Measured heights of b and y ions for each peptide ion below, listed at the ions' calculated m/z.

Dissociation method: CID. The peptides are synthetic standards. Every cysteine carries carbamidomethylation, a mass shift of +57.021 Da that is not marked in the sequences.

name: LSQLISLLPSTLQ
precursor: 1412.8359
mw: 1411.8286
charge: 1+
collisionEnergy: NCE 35
x: [442.266, 448.240, 545.293, 555.350, 642.382, 658.377, 755.466, 771.461, 858.493, 868.550, 965.603, 971.577, 1052.635, 1084.661, 1153.683, 1212.720, 1266.767, 1299.752]
i: [0.02, 0.02, 0.49, 0.04, 0.04, 0.49, 0.38, 0.06, 0.20, 1.00, 0.02, 0.06, 0.05, 0.04, 0.21, 0.06, 0.56, 0.02]
annotation: ["b4", "y4", "y5", "b5", "b6", "y6", "b7", "y7", "y8", "b8", "b9", "y9", "b10", "y10", "b11", "y11", "b12", "y12"]

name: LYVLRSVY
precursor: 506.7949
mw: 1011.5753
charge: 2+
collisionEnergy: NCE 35
x: [182.081, 277.155, 281.150, 323.208, 366.724, 368.721, 376.223, 416.258, 450.253, 489.307, 524.283, 637.367, 645.408, 732.440, 736.435, 831.509, 899.499]
i: [0.31, 0.49, 0.02, 0.01, 0.01, 0.05, 0.19, 0.30, 0.02, 0.11, 0.12, 0.31, 0.06, 0.04, 1.00, 0.75, 0.03]
annotation: ["y1", "b2", "y2", "b5²⁺", "b6²⁺", "y6²⁺", "b3", "b7²⁺", "y7²⁺", "b4", "y4", "y5", "b5", "b6", "y6", "b7", "y7"]

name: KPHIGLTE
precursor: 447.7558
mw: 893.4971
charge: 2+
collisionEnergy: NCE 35
x: [148.060, 226.155, 249.108, 323.705, 335.182, 362.192, 363.214, 374.229, 383.708, 419.214, 476.298, 532.298, 533.319, 646.404, 669.357, 747.451, 766.409]
i: [0.14, 0.84, 0.38, 0.04, 0.01, 0.03, 0.13, 0.41, 0.08, 0.25, 0.16, 0.11, 0.07, 0.31, 1.00, 0.29, 0.08]
annotation: ["y1", "b2", "y2", "b6²⁺", "y6²⁺", "y3", "b3", "b7²⁺", "y7²⁺", "y4", "b4", "y5", "b5", "b6", "y6", "b7", "y7"]

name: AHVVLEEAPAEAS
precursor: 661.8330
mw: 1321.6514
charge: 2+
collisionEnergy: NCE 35
x: [308.172, 325.187, 407.240, 473.753, 474.219, 509.272, 520.324, 545.257, 573.793, 609.312, 626.314, 649.367, 674.299, 778.409, 803.342, 849.446, 916.426, 1017.536, 1146.579]
i: [0.02, 0.01, 0.02, 0.04, 0.28, 0.04, 0.04, 0.19, 0.38, 1.00, 0.03, 0.05, 0.01, 0.10, 0.04, 0.40, 0.03, 0.04, 0.09]
annotation: ["b3", "b6²⁺", "b4", "b9²⁺", "y5", "b10²⁺", "b5", "y6", "b11²⁺", "b12²⁺", "y12²⁺", "b6", "y7", "b7", "y8", "b8", "y9", "b10", "b11"]

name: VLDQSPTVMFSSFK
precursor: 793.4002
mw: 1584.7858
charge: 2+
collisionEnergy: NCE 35
x: [294.181, 328.187, 381.213, 456.245, 468.245, 522.265, 543.277, 565.781, 615.314, 629.810, 687.324, 741.378, 743.866, 746.354, 840.446, 845.423, 946.470, 971.487, 1043.523, 1118.555, 1130.555, 1205.587, 1258.614, 1373.641, 1439.688]
i: [0.01, 0.05, 0.04, 0.05, 0.12, 0.01, 0.17, 0.02, 0.13, 0.02, 0.13, 0.02, 0.05, 0.27, 0.09, 0.04, 0.03, 0.05, 1.00, 0.06, 0.45, 0.02, 0.09, 0.20, 0.02]
annotation: ["y2", "b3", "y3", "b4", "y4", "y9²⁺", "b5", "y10²⁺", "y5", "y11²⁺", "y12²⁺", "b7", "y13²⁺", "y6", "b8", "y7", "y8", "b9", "y9", "b10", "y10", "b11", "y11", "y12", "b13"]

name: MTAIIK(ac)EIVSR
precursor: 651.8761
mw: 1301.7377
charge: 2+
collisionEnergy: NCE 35
x: [233.095, 262.151, 304.133, 361.219, 417.217, 443.771, 474.303, 500.314, 530.301, 535.832, 586.356, 603.346, 700.406, 773.452, 829.449, 886.536, 942.533, 999.620, 1041.601, 1070.657, 1128.633, 1171.704]
i: [0.06, 0.53, 0.13, 0.54, 0.28, 0.07, 0.26, 0.06, 0.20, 0.16, 0.07, 0.55, 0.24, 0.80, 0.19, 1.00, 0.42, 0.27, 0.66, 0.26, 0.13, 0.04]
annotation: ["b2", "y2", "b3", "y3", "b4", "y7²⁺", "y4", "y8²⁺", "b5", "y9²⁺", "y10²⁺", "y5", "b6", "y6", "b7", "y7", "b8", "y8", "b9", "y9", "b10", "y10"]

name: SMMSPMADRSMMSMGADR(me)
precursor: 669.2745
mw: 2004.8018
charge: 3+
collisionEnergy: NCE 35
x: [219.080, 350.120, 375.199, 432.220, 437.152, 504.209, 547.725, 563.261, 578.257, 613.245, 635.771, 650.293, 722.281, 736.809, 781.333, 785.336, 787.802, 816.312, 828.852, 851.310, 851.831, 894.372, 1225.483]
i: [0.06, 0.03, 0.01, 0.08, 0.07, 0.01, 0.01, 0.04, 0.03, 0.04, 0.05, 0.08, 0.02, 0.02, 0.05, 0.72, 0.04, 0.02, 0.45, 0.01, 0.01, 1.00, 0.01]
annotation: ["b2", "b3", "y3", "y4", "b4", "b9²⁺", "b10²⁺", "y5", "y10²⁺", "b11²⁺", "y11²⁺", "y6", "b13²⁺", "y13²⁺", "y7", "y14²⁺", "b14²⁺", "b15²⁺", "y15²⁺", "b8", "b16²⁺", "y16²⁺", "b11"]

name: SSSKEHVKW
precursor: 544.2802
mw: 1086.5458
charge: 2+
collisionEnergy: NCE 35
x: [175.071, 205.097, 333.192, 378.188, 390.198, 413.732, 432.261, 442.235, 457.248, 500.764, 519.241, 569.319, 656.300, 698.362, 755.368, 826.457, 883.463, 913.489]
i: [0.01, 0.09, 0.22, 0.03, 0.03, 0.03, 0.09, 1.00, 0.23, 0.11, 0.06, 0.09, 0.18, 0.08, 0.70, 0.04, 0.17, 0.05]
annotation: ["b2", "y1", "y2", "b7²⁺", "b4", "y6²⁺", "y3", "b8²⁺", "y7²⁺", "y8²⁺", "b5", "y4", "b6", "y5", "b7", "y6", "b8", "y7"]

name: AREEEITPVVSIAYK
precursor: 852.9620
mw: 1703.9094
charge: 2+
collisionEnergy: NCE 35
x: [310.176, 357.188, 381.213, 390.237, 415.206, 463.733, 486.231, 489.287, 494.297, 513.267, 545.829, 562.801, 581.329, 606.317, 610.350, 615.273, 662.859, 674.872, 680.398, 698.378, 728.357, 739.393, 779.466, 779.909, 817.443, 829.405, 876.519, 926.458, 977.567, 1025.526, 1090.651, 1124.595, 1211.627, 1219.693, 1324.711, 1348.736, 1395.748, 1477.778, 1558.811]
i: [0.33, 0.06, 0.30, 0.02, 0.02, 0.09, 0.18, 0.04, 0.16, 0.13, 0.04, 0.09, 0.51, 0.30, 0.04, 0.37, 0.05, 0.02, 0.23, 0.22, 0.39, 0.05, 0.08, 0.14, 0.09, 1.00, 0.62, 0.03, 0.31, 0.64, 0.31, 0.88, 0.47, 0.20, 0.55, 0.07, 0.98, 0.14, 0.43]
annotation: ["y2", "b3", "y3", "y7²⁺", "b7²⁺", "b8²⁺", "b4", "y9²⁺", "y4", "b9²⁺", "y10²⁺", "b10²⁺", "y5", "b11²⁺", "y11²⁺", "b5", "b12²⁺", "y12²⁺", "y6", "b13²⁺", "b6", "y13²⁺", "y7", "b14²⁺", "y14²⁺", "b7", "y8", "b8", "y9", "b9", "y10", "b10", "b11", "y11", "b12", "y12", "b13", "y13", "b14"]

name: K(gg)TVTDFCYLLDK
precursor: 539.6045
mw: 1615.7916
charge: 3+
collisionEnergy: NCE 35
x: [244.658, 262.140, 326.189, 330.172, 344.193, 375.224, 403.706, 406.205, 443.261, 479.739, 483.721, 488.308, 544.309, 565.253, 587.776, 621.795, 637.310, 651.371, 659.336, 678.337, 687.834, 735.850, 806.404, 811.402, 958.470, 966.435, 1129.498]
i: [0.02, 0.17, 0.11, 0.03, 0.03, 0.32, 0.36, 0.38, 0.07, 0.26, 0.86, 0.31, 0.02, 0.25, 0.04, 0.30, 0.08, 1.00, 0.32, 0.18, 0.03, 0.22, 0.20, 0.41, 0.02, 0.05, 0.01]
annotation: ["y4²⁺", "y2", "y5²⁺", "b5²⁺", "b2", "y3", "b6²⁺", "y6²⁺", "b3", "y7²⁺", "b7²⁺", "y4", "b4", "b8²⁺", "y9²⁺", "b9²⁺", "y10²⁺", "y5", "b5", "b10²⁺", "y11²⁺", "b11²⁺", "b6", "y6", "y7", "b7", "b8"]

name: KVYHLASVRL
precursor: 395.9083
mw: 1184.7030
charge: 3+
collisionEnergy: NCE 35
x: [132.102, 264.650, 273.174, 288.203, 321.192, 329.716, 356.711, 387.271, 398.245, 400.227, 474.303, 479.777, 528.293, 529.311, 545.341, 641.377, 658.425, 795.484]
i: [0.01, 0.09, 0.03, 0.02, 0.32, 0.17, 0.27, 0.07, 0.06, 0.03, 0.83, 0.28, 0.45, 1.00, 0.88, 0.01, 0.14, 0.01]
annotation: ["y1", "b4²⁺", "y5²⁺", "y2", "b5²⁺", "y6²⁺", "b6²⁺", "y3", "y7²⁺", "b7²⁺", "y4", "y8²⁺", "b4", "y9²⁺", "y5", "b5", "y6", "y7"]

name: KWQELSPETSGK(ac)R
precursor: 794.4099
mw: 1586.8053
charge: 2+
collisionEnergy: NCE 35
x: [315.182, 402.246, 408.714, 443.240, 452.230, 489.278, 508.772, 572.283, 573.293, 590.326, 637.323, 685.367, 719.368, 730.362, 772.399, 816.421, 903.453, 998.494, 1016.537, 1099.542, 1145.580, 1186.574, 1243.595, 1273.638, 1413.701, 1459.718]
i: [0.10, 0.04, 0.02, 0.04, 0.01, 0.07, 0.02, 0.06, 0.03, 0.16, 0.02, 0.20, 0.05, 0.22, 0.30, 1.00, 0.88, 0.08, 0.36, 0.03, 0.34, 0.02, 0.01, 0.29, 0.03, 0.10]
annotation: ["b2", "y3", "y7²⁺", "b3", "y8²⁺", "y4", "y9²⁺", "b4", "y10²⁺", "y5", "y11²⁺", "b5", "y6", "y12²⁺", "b6", "y7", "y8", "b8", "y9", "b9", "y10", "b10", "b11", "y11", "b12", "y12"]